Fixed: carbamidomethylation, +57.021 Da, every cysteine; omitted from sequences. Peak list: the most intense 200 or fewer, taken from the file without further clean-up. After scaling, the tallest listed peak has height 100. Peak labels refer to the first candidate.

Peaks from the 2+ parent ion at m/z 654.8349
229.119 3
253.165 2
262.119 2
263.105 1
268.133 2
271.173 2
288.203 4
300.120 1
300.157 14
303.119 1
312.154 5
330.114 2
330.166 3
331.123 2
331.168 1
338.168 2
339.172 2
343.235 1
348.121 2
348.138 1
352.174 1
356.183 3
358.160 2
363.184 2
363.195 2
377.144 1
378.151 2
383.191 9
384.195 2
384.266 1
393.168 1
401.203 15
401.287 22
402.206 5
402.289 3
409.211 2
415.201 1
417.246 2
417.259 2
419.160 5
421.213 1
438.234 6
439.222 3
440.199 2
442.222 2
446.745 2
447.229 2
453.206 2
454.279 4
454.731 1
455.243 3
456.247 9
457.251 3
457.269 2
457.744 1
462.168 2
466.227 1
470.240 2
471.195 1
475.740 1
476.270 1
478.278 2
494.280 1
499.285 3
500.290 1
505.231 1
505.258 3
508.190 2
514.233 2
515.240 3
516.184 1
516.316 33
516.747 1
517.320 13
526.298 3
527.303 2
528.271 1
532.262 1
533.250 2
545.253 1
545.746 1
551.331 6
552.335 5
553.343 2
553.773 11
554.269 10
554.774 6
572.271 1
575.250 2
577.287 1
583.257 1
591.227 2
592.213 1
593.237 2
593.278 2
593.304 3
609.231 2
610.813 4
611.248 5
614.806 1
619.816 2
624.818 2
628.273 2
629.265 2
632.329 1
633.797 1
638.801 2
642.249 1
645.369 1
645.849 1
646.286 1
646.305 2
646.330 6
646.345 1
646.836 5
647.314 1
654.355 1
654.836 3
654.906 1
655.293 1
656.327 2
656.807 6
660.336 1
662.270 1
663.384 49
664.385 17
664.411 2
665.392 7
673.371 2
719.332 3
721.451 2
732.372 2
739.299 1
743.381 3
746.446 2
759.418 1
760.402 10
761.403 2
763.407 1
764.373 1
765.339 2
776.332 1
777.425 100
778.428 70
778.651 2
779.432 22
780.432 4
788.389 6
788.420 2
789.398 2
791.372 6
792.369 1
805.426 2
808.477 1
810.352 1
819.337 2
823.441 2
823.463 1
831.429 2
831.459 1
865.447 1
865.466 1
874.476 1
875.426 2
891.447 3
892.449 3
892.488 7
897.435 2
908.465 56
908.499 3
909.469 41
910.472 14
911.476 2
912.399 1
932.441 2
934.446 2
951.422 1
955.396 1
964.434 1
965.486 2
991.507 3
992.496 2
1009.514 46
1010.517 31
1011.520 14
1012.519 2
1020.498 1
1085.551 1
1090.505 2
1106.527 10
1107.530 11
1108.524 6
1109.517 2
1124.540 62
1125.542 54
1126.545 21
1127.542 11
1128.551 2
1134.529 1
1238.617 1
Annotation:
* 288.203 = y2 +LR
* 401.287 = y3 +L
* 516.316 = y4 +D
* 663.384 = y5 +F
* 777.425 = y6 +N
* 908.465 = y7 +M
* 1009.514 = y8 +T
* 505.258 = y8²⁺
* 1124.540 = y9 +D
* 300.157 = b3 +ALD
* 401.203 = b4 +T
* 646.286 = b6 +MN
* 271.173 = y2-NH3
* 499.285 = y4-NH3
* 645.369 = y5-H2O
* 759.418 = y6-H2O
* 760.402 = y6-NH3
* 891.447 = y7-NH3
* 991.507 = y8-H2O
* 992.496 = y8-NH3
* 1106.527 = y9-H2O
* 553.773 = y9-H2O²⁺
* 383.191 = b4-H2O
* 514.233 = b5-H2O
* 628.273 = b6-H2O
* 629.265 = b6-NH3
* 776.332 = b7-NH3
* 654.836 = parent²⁺
* 229.119 = int. LD
* 262.119 = int. NF
* 312.154 = int. LDT-H2O
* 330.114 = int. DTM-H2O
* 330.166 = int. LDT
* 348.121 = int. DTM
* 377.144 = int. NFD
* 462.168 = int. DTMN
* 331.168 = int. LDT iso1
* 384.195 = b4-H2O iso1
* 402.206 = b4 iso1
* 402.289 = y3 iso1
* 500.290 = y4-NH3 iso1
* 517.320 = y4 iso1
* 554.269 = y9-H2O²⁺ iso1
* 554.774 = y9-H2O²⁺ iso2
* 664.385 = y5 iso1
* 665.392 = y5 iso2
* 761.403 = y6-NH3 iso1
* 778.428 = y6 iso1
* 779.432 = y6 iso2
* 780.432 = y6 iso3
* 892.449 = y7-NH3 iso1
* 909.469 = y7 iso1
* 910.472 = y7 iso2
* 911.476 = y7 iso3
* 1010.517 = y8 iso1
* 1011.520 = y8 iso2
* 1012.519 = y8 iso3
* 1107.530 = y9-H2O iso1
* 1108.524 = y9-H2O iso2
* 1125.542 = y9 iso1
* 1126.545 = y9 iso2
* 1127.542 = y9 iso3
Candidate peptides:
#1 ALDTMNFDLLR (prob. 99%)
PTMs: none; Formula: C57H93N15O18S; Calculated monoisotopic mass: 1307.6544 Da; Precursor error: +0.7 ppm; Share of listed intensity explained: 75%; Backbone bonds with an ion: 8 of 10

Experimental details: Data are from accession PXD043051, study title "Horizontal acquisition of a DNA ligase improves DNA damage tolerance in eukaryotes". Biological source: Adineta vaga. Bdelloid rotifer Adineta vaga was exposed to X-ray radiation and its soluble proteome was compared with non-irradiated animals at several times after irradiation. The aim was to find proteins induced by ionizing radiation, such as a horizontally acquired DNA ligase. Recorded for this sample: material: whole animal soluble protein extract. The digesting enzyme was trypsin. Measurements were performed with timsTOF Pro as the instrument.